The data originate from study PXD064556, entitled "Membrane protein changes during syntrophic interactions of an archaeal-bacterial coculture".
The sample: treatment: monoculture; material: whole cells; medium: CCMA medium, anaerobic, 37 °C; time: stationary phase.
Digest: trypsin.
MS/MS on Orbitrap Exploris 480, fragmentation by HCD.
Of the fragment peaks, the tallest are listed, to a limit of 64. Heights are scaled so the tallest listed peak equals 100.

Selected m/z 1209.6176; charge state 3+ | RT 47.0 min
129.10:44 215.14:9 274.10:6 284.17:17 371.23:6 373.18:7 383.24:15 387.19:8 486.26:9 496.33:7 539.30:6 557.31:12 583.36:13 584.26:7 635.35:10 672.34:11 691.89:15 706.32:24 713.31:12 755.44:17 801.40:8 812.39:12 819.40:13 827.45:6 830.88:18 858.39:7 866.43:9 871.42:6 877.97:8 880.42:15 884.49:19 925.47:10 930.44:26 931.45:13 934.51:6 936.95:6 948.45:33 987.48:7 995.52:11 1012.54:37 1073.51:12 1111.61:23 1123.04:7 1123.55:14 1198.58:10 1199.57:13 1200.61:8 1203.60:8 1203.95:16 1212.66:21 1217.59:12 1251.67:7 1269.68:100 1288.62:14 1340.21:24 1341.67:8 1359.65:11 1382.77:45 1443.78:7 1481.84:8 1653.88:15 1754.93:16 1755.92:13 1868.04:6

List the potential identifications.
1. EIKWDFEPTAAAGDEVITGDVIGTVQETASIVHK: 0.99

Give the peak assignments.
y12 at 1269.68, y13 at 1382.77, y1-H2O at 129.10, y9 at 1012.54, b7 at 948.45, b7-H2O at 930.44, y27²⁺ at 1340.21, y10 at 1111.61, y11 at 1212.66, y8 at 884.49, b15²⁺ at 830.88, y7 at 755.44, y2 at 284.17, y17 at 1754.93, parent-NH3³⁺ at 1203.95, y3 at 383.24, y13²⁺ at 691.89, b16²⁺ at 880.42, y16 at 1653.88, b11 at 1288.62, b21²⁺ 13C at 1123.55, b6 at 819.40, b10-H2O at 1199.57, y5 at 583.36, b4 at 557.31, b20²⁺ at 1073.51, b10 at 1217.59, y9-NH3 at 995.52, b12 at 1359.65, b5 at 672.34, y12²⁺ at 635.35, a2 at 215.14, ITGD internal at 387.19, parent-H2O³⁺ at 1203.60, y14 at 1481.84, y17²⁺ at 877.97, b6-H2O at 801.40, y12-H2O at 1251.67, y4 at 496.33, b18²⁺ at 987.48, b21²⁺ at 1123.04, b4-H2O at 539.30, TGD internal at 274.10, b3 at 371.23, b17²⁺ at 936.95, b16-H2O²⁺ at 871.42, y18 at 1868.04, y18²⁺ at 934.51, y16²⁺ at 827.45

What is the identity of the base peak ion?
That peak, m/z 1269.68, is y12: the last 12 residues (GTVQETASIVHK), charge 1+.